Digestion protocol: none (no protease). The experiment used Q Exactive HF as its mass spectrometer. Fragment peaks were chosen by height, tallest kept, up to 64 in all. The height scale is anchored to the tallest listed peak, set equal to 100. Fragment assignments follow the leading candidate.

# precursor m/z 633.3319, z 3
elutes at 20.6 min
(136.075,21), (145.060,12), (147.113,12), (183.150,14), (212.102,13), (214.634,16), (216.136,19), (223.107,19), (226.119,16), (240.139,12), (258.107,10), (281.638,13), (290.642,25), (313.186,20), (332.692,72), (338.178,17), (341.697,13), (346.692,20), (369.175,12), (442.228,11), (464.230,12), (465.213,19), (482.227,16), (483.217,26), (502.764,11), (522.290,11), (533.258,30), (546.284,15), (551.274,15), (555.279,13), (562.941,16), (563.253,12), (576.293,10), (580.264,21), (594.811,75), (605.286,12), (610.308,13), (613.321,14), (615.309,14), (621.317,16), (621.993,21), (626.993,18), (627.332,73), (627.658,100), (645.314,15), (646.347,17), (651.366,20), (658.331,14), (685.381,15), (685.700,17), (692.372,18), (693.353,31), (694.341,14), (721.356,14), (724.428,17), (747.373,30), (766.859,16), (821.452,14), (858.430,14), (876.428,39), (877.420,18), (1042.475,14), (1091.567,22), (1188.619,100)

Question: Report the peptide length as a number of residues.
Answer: Residue count: 16.

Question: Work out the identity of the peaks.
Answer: 147.113 y1 +K, 533.258 y4 +EQE, 646.347 y5 +I, 747.373 y6 +T, 876.428 y7 +E, 502.764 y8^2 +K, 1091.567 y9 +S, 546.284 y9^2, 1188.619 y10 +P, 594.811 y10^2, 651.366 y11^2 +L, 258.107 b2 +QE, 576.293 b10^2, 858.430 y7-18, 369.175 b3-17, 482.227 b4-18, 483.217 b4-17, 580.264 b5-17, 290.642 b5-17^2, 692.372 b6-18, 693.353 b6-17, 346.692 b6-18^2, 877.420 b8-17, 627.332 precursor-18^3, 627.658 precursor-17^3, 212.102 internal NP, 216.136 internal SK, 313.186 internal PSK, 442.228 internal PSKE

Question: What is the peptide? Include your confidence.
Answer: QEKNPLPSKETIEQEK (almost certain, 99%)

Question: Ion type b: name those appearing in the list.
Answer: b2 and b10.